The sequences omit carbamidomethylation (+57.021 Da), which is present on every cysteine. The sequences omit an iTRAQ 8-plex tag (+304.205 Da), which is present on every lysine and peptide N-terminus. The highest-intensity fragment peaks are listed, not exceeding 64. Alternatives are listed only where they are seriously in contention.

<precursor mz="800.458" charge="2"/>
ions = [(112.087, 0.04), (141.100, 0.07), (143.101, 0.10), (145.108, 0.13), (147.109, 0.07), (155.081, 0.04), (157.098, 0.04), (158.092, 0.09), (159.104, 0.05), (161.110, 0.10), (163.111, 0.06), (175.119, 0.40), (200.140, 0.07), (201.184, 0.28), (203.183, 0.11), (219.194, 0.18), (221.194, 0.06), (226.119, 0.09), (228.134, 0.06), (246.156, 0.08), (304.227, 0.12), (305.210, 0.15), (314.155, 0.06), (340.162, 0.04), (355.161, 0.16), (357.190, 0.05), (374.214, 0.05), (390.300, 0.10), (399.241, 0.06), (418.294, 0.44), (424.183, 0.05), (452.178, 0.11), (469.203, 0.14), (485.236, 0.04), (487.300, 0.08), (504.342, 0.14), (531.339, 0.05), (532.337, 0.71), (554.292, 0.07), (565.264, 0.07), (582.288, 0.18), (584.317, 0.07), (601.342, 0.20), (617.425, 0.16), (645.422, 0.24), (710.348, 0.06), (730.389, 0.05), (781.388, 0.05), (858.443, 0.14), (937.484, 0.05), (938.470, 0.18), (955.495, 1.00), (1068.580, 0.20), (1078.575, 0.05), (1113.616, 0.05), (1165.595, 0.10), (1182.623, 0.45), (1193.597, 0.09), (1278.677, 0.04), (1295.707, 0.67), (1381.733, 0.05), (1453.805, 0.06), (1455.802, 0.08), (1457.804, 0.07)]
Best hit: LNLPGAENLQAR (0.99)
Modified residues: only the fixed ones
Formula: C62[13C]7H118N21[15N]O21
Calculated monoisotopic mass: 1598.9047 Da
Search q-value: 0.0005
Protein match: Clathrin heavy chain linker core motif domain-containing protein (PTTT1_LOCUS16091, A0A8J9S407)
Protein's organism: Phaeodactylum tricornutum
Measured neutral mass: 1598.901 Da
Residues the ladder does not order: G5-A6
Interpreted peaks: 112.09 [immonium R-NH3], 155.08 [int PG], 158.09 [y1-NH3], 175.12 [y1], 200.14 [int NL-CO], 226.12 [int PGA], 228.13 [int NL], 246.16 [y2], 305.21 [tag ion], 355.16 [int PGAE], 357.19 [y3-NH3], 374.21 [y3], 390.30 [a1], 418.29 [b1], 469.20 [int PGAEN], 485.24 [int ENLQ], 487.30 [y4], 504.34 [a2], 532.34 [b2], 582.29 [int PGAENL], 584.32 [y5-NH3], 601.34 [y5], 617.43 [a3], 645.42 [b3], 730.39 [y6], 858.44 [y8], 937.48 [y9-H2O], 938.47 [y9-NH3], 955.50 [y9], 1068.58 [y10], 1113.62 [b8], 1165.60 [y11-NH3], 1182.62 [y11]

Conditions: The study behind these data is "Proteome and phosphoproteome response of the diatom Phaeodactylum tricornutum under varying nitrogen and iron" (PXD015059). The sample originates from Phaeodactylum tricornutum. Sample details: material: cells. The proteins underwent trypsin digestion. For these measurements the instrument was LTQ Orbitrap Velos.